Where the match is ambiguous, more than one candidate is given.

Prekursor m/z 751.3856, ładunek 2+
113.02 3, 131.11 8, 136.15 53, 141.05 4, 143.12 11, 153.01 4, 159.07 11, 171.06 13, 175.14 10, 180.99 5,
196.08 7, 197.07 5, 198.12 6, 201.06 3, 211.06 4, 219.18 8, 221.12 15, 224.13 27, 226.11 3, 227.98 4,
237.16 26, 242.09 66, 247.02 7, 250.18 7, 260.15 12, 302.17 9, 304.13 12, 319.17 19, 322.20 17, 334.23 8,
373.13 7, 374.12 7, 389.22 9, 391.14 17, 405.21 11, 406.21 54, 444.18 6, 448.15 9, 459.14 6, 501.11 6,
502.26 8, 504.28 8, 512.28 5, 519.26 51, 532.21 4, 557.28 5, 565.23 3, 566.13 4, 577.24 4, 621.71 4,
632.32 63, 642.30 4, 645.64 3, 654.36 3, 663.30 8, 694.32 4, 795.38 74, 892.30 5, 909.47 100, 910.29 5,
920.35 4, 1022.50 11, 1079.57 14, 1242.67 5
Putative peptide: ASTYGLNYLLSGSR, probability 99%
Modifications: none
Chemical formula: C66H104N18O22
Theoretical neutral mass: 1500.7573 Da
Error: -0.4 ppm
Intensity explained: 66%
Bond coverage: 11 of 13
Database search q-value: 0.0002
Residues the ladder does not order: A1-S2, G12-S13
Interpreted peaks: 909.47 is y8; 795.38 is y7; 242.09 is b3-H2O; 632.32 is y6; 406.21 is y4; 136.15 is imm Y; 519.26 is y5; 319.17 is y3; 1079.57 is y10; 260.15 is b3; 405.21 is b4-H2O; 1022.50 is y9; 159.07 is b2; 175.14 is y1; 389.22 is y4-NH3 or y7-H2O 2+; 302.17 is y3-NH3; 131.11 is a2; 663.30 is y12-H2O 2+; 502.26 is y5-NH3; 1242.67 is y11; 910.29 is y8 isotope; 141.05 is b2-H2O; 565.23 is a6

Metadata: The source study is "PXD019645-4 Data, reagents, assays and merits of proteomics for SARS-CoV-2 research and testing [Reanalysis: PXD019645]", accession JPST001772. Cleavage enzyme: trypsin. Which instrument? Orbitrap Fusion Lumos. The fragment scans are low resolution (about ±0.5 m/z).